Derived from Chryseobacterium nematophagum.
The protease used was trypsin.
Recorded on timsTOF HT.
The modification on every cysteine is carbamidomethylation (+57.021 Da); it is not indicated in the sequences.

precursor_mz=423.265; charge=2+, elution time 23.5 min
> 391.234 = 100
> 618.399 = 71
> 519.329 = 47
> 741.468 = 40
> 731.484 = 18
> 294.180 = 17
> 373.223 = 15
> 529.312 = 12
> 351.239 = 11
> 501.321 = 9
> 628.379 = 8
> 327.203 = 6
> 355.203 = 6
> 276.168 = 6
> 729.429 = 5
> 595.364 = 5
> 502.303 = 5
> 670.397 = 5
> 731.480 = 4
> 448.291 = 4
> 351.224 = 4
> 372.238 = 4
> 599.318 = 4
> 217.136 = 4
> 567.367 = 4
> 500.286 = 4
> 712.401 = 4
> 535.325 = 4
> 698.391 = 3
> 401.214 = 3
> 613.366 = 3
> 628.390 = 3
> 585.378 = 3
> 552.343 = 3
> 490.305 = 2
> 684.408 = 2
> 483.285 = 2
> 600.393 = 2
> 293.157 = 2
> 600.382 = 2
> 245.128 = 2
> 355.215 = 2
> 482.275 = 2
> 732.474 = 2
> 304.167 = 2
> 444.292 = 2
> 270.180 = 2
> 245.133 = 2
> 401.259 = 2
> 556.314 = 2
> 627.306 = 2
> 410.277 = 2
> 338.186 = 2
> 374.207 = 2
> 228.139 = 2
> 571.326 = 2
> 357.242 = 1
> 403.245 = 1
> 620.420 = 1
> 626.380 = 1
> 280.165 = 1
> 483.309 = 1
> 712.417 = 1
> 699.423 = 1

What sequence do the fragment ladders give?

Precursor m/z 423.265 at 2+ works out to 844.515 Da neutral mass.

y series, read from the C-terminus, starting from water plus a proton (19.018):
y2 294.180: +275.162 = a mass that would fit F + K
y3 391.234: +97.054 = P
y4 519.329: +128.095 = K
y5 618.399: +99.070 = V
y6 731.480: +113.081 = L/I
The whole peptide (MH+) lies 114.04 above the last y ion, matching N

Start at 1.007 (a proton) and follow the b series from the N-terminus:
b(n) 327.203: +326.196 = a gap, left open
b(n) 552.343: +225.140 = a mass that would fit K + P
b(n) 699.423: +147.080 = F
Delta mass, final b ion to full peptide (MH+ minus water): 128.09 = K

The peptide matched here is NLVKPFK; its mass is calculated as 844.517 Da. Note that the steps do not separate L from I.

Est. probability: 99%
Fragment assignments:
* 217.136 = internal PF-CO
* 245.128 = internal PF
* 276.168 = y2-H2O
* 294.180 = y2
* 327.203 = b3
* 373.223 = y3-H2O
* 374.207 = y3-NH3
* 391.234 = y3
* 501.321 = y4-H2O
* 502.303 = y4-NH3
* 519.329 = y4
* 535.325 = b5-NH3
* 552.343 = b5
* 618.399 = y5
* 699.423 = b6
* 731.480 = y6